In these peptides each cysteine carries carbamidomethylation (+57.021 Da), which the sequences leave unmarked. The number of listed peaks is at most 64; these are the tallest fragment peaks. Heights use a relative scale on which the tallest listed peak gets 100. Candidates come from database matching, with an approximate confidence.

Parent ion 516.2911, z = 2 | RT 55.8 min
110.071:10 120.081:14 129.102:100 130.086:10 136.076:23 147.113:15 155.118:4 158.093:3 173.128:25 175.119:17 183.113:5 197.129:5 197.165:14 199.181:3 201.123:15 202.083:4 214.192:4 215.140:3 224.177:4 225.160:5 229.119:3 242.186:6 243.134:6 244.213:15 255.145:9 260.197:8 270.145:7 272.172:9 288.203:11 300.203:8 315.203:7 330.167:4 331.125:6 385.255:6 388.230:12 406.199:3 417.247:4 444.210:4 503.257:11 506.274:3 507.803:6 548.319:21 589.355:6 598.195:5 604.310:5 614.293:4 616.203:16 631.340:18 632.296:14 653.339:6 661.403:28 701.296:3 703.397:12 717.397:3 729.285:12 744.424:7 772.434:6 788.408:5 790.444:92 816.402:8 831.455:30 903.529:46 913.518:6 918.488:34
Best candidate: ISSLDVELR, secure, 99%
Mods: none | Chemical formula: C44H78N12O16 | Monoisotopic mass: 1030.5659 Da | Mass error: +1.7 ppm | Protein: Axoneme-associated protein mst101 (EHI_110740, C4LUC1) | Position in protein: 32-40 | Taxon: Entamoeba histolytica | Observed mass: 1030.568 Da | Order not fixed by the main ion series: D5-V6
Peaks accounted for: y8 918.488, y7 831.455, a2 173.128, y5 631.340, y1 175.119, b2 201.123, y2 288.203, y6 744.424, b3-H2O 270.145, b2-H2O 183.113, y3 417.247, y1-NH3 158.093
Probably co-isolated: M(ox)DHSELLNSEILK (3+, m/z 515.59): y1 147.113, y2 260.197, y5 589.355, b5 616.203, y6 703.397, b6 729.285

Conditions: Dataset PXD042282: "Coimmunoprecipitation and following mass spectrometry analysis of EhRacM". Sample species: Entamoeba histolytica HM-1:IMSS. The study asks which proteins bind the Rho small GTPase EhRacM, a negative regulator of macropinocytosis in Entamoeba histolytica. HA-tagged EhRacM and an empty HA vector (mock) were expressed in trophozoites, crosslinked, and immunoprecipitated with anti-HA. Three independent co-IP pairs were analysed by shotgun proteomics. Recorded for this sample: strain: HM-1:IMSS; material: trophozoites; genotype: HA-EhRacM overexpression; treatment: DSP crosslinking; medium: BIS medium; extract: anti-HA co-immunoprecipitation eluate. Enzymatic digestion was performed using trypsin. The mass spectrometer was Orbitrap Fusion Lumos.